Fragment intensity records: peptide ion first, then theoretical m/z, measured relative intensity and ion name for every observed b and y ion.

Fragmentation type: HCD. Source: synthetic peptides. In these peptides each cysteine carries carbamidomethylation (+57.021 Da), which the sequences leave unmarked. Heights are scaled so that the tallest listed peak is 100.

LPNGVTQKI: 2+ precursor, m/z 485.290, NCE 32
```text
132.1019|19 = y1
211.1441|12 = b2
260.1969|29 = y2
325.1870|4 = b3
382.2085|5 = b4
388.2554|5 = y3
419.7427|11 = b8²⁺
428.7480|100 = y8²⁺
481.2769|8 = b5
489.3031|19 = y4
582.3246|5 = b6
588.3715|4 = y5
645.3930|22 = y6
710.3832|8 = b7
759.4359|47 = y7
838.4781|4 = b8
856.4887|34 = y8
```

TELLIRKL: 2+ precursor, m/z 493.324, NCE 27
```text
132.1019|1 = y1
231.0975|100 = b2
260.1969|4 = y2
321.7367|4 = y5²⁺
344.1816|31 = b3
378.2787|40 = y6²⁺
416.2980|15 = y3
427.7766|2 = b7²⁺
442.8000|13 = y7²⁺
457.2657|6 = b4
529.3820|42 = y4
642.4661|51 = y5
726.4509|3 = b6
755.5502|70 = y6
854.5458|1 = b7
884.5928|4 = y7
```

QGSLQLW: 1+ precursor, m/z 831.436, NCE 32
```text
186.0873|36 = b2
205.0972|48 = y1
273.1194|52 = b3
386.2034|100 = b4
446.2398|31 = y3
514.2620|39 = b5
627.3461|28 = b6
```

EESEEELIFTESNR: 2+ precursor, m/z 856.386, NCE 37
```text
175.1190|15 = y1
259.0925|37 = b2
289.1619|4 = y2
346.1245|20 = b3
376.1939|25 = y3
475.1671|13 = b4
505.2365|14 = y4
604.2097|4 = b5
606.2842|37 = y5
733.2523|4 = b6
753.3526|100 = y6
866.4366|67 = y7
979.5208|43 = y8
1108.5634|27 = y9
1237.6060|20 = y10
1366.6486|6 = y11
1453.6805|9 = y12
```

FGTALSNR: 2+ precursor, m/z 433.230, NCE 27
```text
175.1190|6 = y1
205.0972|35 = b2
245.1426|3 = y4²⁺
280.6612|4 = y5²⁺
289.1619|5 = y2
306.1448|18 = b3
331.1850|16 = y6²⁺
376.1939|65 = y3
489.2780|100 = y4
560.3151|75 = y5
661.3628|45 = y6
718.3842|61 = y7
```